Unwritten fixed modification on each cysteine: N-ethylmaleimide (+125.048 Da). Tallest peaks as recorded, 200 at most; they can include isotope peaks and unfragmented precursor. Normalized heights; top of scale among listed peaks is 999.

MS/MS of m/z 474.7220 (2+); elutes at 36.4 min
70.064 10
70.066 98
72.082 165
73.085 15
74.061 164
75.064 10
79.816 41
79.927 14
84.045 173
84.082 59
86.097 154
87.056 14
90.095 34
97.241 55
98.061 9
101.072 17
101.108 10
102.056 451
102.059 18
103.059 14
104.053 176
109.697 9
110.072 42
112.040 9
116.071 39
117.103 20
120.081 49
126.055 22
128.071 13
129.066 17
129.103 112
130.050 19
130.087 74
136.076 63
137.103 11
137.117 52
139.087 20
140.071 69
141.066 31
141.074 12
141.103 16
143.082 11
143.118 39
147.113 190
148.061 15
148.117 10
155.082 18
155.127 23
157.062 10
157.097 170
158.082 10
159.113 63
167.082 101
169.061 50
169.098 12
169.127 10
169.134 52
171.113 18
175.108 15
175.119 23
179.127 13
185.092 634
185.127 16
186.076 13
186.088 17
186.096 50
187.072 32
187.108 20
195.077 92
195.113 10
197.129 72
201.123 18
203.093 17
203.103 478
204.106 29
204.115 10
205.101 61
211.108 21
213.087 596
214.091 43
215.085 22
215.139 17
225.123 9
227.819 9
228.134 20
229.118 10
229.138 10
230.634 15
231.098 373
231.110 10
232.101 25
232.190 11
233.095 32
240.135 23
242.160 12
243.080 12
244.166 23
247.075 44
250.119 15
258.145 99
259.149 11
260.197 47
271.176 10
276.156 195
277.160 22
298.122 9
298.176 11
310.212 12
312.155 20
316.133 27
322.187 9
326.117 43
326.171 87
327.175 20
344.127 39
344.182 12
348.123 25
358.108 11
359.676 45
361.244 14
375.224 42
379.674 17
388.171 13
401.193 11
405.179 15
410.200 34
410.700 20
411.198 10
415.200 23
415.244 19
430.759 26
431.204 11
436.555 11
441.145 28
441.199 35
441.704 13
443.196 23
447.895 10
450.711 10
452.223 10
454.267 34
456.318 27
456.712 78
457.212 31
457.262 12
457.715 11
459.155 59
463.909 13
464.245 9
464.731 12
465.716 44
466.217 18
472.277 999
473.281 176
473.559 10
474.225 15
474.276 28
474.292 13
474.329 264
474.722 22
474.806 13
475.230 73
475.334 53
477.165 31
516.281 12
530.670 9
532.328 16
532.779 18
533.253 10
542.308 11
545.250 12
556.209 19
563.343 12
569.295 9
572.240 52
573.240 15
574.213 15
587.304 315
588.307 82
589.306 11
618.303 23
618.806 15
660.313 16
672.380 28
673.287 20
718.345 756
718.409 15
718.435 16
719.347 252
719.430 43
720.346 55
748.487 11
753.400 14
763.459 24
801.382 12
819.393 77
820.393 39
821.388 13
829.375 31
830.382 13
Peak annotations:
* 147.113 = y1
* 276.156 = y2
* 375.224 = y3
* 472.277 = y4
* 587.304 = y5
* 718.345 = y6
* 359.676 = y6++
* 819.393 = y7
* 410.200 = y7++
* 130.050 = b1
* 231.098 = b2
* 477.165 = b4
* 574.213 = b5
* 673.287 = b6
* 129.103 = y1-H2O
* 130.087 = y1-NH3
* 258.145 = y2-H2O
* 454.267 = y4-H2O
* 569.295 = y5-H2O
* 801.382 = y7-H2O
* 401.193 = y7-H2O++
* 213.087 = b2-H2O
* 344.127 = b3-H2O
* 459.155 = b4-H2O
* 556.209 = b5-H2O
* 102.056 = a1
* 203.103 = a2
* 465.716 = p-H2O++
* 474.722 = p++
* 169.134 = internal-PV-CO
* 197.129 = internal-PV
* 201.123 = internal-VE-CO
* 205.101 = internal-TM-CO
* 211.108 = internal-VE-H2O
* 215.085 = internal-TM-H2O
* 229.118 = internal-VE
* 233.095 = internal-TM
* 247.075 = internal-MD
* 312.155 = internal-DPV
* 326.171 = internal-PVE
* 348.123 = internal-TMD
* 441.199 = internal-DPVE
* 443.196 = internal-MDPV
* 70.066 = imm(P)
* 72.082 = imm(V)
* 74.061 = imm(T)
* 84.045 = imm(E-H2O)
* 84.082 = imm(K-NH3)
* 101.108 = imm(K)
* 104.053 = imm(M)
* 73.085 = imm(V) iso1
* 75.064 = imm(T) iso1
* 103.059 = a1 iso1
* 148.117 = y1 iso1
* 204.106 = a2 iso1
* 214.091 = b2-H2O iso1
* 232.101 = b2 iso1
* 259.149 = y2-H2O iso1
* 277.160 = y2 iso1
* 327.175 = internal-PVE iso1
* 410.700 = y7++ iso1
* 466.217 = p-H2O++ iso1
* 473.281 = y4 iso1
* 588.307 = y5 iso1
* 589.306 = y5 iso2
* 719.347 = y6 iso1
* 720.346 = y6 iso2
* 820.393 = y7 iso1
Possible sequences:
1) [Acetyl]-STMDPVEK (confidence 80%)
Neutral mass: 947.429 Da

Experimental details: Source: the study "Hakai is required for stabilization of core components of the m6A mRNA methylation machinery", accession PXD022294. Sampled organism(s): Drosophila melanogaster. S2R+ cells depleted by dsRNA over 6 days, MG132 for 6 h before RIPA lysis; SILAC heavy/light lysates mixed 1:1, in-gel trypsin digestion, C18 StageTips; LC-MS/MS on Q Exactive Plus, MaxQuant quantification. Sample details: strain: S2R+; material: cells; silac mix: Hakai knockdown (heavy) vs lacZ control knockdown (light), forward. Protein digestion was performed with trypsin. Fragmentation: HCD; instrument: Q Exactive Plus.